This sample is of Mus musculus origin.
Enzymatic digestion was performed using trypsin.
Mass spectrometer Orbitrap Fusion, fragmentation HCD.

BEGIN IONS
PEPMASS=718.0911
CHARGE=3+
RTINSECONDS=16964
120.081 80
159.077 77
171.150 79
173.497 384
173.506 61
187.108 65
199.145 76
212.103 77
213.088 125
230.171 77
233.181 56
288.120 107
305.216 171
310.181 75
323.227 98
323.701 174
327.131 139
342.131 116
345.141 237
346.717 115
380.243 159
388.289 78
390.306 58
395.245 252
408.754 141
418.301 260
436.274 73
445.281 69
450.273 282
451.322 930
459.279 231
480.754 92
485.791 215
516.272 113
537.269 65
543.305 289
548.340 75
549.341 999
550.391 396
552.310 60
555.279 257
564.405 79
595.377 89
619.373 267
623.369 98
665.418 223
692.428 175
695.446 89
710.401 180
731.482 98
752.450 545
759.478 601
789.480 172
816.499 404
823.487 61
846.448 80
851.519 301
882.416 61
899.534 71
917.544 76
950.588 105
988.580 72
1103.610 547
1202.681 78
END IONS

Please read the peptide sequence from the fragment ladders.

Converting the precursor at m/z 718.0911 (3+) to neutral mass gives 2151.251 Da.

y ions in order from the C-terminus, measured from water plus a proton (19.018):
y1 451.322: +432.304 = K(+304.21)
y2 550.391: +99.069 = V
y3 665.418: +115.027 = D
y4 752.450: +87.032 = S
y5 851.519: +99.069 = V
y6 950.588: +99.069 = V
Last y ion to whole peptide (MH+): 1201.67 = a gap (residues unknown)

b series read N-terminus first; origin at a proton (1.007):
b1 418.301: +417.294 = L/I with the terminal +304.21
b2 549.341: +131.040 = M
b4 759.478: +210.137 = perhaps L/I + P (order unknown)
b5 816.499: +57.021 = G
b6 917.544: +101.045 = T
b7 988.580: +71.036 = A
b8 1103.610: +115.030 = D
b9 1202.681: +99.071 = V

So far the sequence reads [+304.2071]-LM{210.137}GTADVVVSDVK[+304.2071], with masses in place of the unread parts. Any L could be I.

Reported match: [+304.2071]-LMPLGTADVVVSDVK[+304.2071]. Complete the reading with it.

Gap 210.137 -> PL (210.137)
The whole peptide comes to 2151.247 Da, against 2151.251 measured.

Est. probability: 99%
Matched peaks:
- 451.322: y1 +K[+304.2071]
- 550.391: y2 +V
- 665.418: y3 +D
- 752.450: y4 +S
- 851.519: y5 +V
- 950.588: y6 +V
- 418.301: b1 +[+304.2071]-L
- 549.341: b2 +M
- 759.478: b4 +PL
- 816.499: b5 +G
- 917.544: b6 +T
- 988.580: b7 +A
- 1103.610: b8 +D
- 1202.681: b9 +V
- 899.534: b6-H2O
- 390.306: a1
- 731.482: a4
- 159.077: internal-GT
- 171.150: internal-VV-CO
- 187.108: internal-VS
- 199.145: internal-VV
- 288.120: internal-TAD
- 345.141: internal-GTAD
- 555.279: internal-PLGTAD
- 305.216: intact tag
Probable co-eluting peptide: [+304.2071]-SINPDEAVAYGAAVQAAILSGDK[+304.2071]/4 at m/z 717.90, with b3 619.373, y3 623.369, y4 710.401, y5 823.487